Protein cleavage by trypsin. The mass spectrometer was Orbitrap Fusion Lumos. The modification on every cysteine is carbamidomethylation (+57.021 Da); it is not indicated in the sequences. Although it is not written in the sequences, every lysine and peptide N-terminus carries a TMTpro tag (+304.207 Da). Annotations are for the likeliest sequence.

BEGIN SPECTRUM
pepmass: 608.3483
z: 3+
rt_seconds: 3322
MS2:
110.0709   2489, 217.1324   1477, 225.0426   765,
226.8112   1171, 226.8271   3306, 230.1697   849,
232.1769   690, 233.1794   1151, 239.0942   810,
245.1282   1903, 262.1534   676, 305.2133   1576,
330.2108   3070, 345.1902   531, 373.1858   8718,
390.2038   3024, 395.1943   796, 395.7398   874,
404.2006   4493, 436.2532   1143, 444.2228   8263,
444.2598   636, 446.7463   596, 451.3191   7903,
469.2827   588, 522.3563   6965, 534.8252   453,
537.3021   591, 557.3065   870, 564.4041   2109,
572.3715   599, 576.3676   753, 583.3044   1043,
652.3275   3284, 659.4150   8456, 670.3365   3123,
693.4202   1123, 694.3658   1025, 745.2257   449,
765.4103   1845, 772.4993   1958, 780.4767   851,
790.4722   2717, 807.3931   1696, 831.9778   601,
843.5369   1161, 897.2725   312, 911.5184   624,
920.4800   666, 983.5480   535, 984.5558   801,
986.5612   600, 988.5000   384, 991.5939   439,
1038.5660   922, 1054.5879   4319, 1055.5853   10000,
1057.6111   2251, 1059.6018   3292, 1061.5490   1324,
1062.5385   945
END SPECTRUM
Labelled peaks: y1 = 451.32, y4 = 693.42, y5 = 790.47, y5++ = 395.74, b2 = 583.30, b3 = 670.34, b4 = 807.39, b4++ = 404.20, b5 = 920.48, b3-H2O = 652.33, b4-H2O++ = 395.19, imm. H = 110.07, intact tag = 305.21
Top hit: YDSHLLPGGQK [very high, 99%]
Formula: C70[13C]14H133N17[15N]4O23
Calculated monoisotopic mass: 1822.0234 Da
Precursor error: -0.2 ppm
Share of listed intensity explained: 25%
Bonds covered: 7 of 10
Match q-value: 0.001
Residues the ladder does not order: Y1-D2, G8-Q10